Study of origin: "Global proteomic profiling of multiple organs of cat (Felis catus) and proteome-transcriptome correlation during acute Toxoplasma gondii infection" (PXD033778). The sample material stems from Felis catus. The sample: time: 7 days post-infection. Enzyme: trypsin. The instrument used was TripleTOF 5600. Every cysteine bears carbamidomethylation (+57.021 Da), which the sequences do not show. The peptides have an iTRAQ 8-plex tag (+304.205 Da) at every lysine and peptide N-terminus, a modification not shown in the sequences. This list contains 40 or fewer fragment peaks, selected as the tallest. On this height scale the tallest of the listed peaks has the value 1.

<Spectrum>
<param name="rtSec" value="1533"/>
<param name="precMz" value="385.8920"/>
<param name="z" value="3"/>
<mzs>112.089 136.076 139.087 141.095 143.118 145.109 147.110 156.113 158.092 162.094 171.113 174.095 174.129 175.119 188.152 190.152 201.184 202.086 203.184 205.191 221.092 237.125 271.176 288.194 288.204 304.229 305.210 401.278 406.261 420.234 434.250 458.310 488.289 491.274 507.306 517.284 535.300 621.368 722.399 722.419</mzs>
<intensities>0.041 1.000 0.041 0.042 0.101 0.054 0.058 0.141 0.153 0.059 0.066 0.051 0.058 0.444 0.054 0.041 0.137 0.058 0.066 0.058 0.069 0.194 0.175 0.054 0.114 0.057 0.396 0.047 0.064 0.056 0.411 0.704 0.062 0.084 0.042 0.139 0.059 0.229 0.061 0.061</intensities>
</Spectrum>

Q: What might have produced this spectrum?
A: ETYGLLR (0.99)

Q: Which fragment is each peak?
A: 175.119 (y_1 +R), 288.204 (y_2 +L), 458.310 (y_4 +GL), 621.368 (y_5 +Y), 722.419 (y_6 +T), 434.250 (b_1 +E), 535.300 (b_2 +T), 158.092 (y_1-NH3), 271.176 (y_2-NH3), 517.284 (b_2-H2O), 406.261 (a_1), 507.306 (a_2), 143.118 (int GL-CO), 171.113 (int GL), 221.092 (int YG), 112.089 (R-NH3 immonium), 136.076 (Y immonium), 305.210 (tag ion)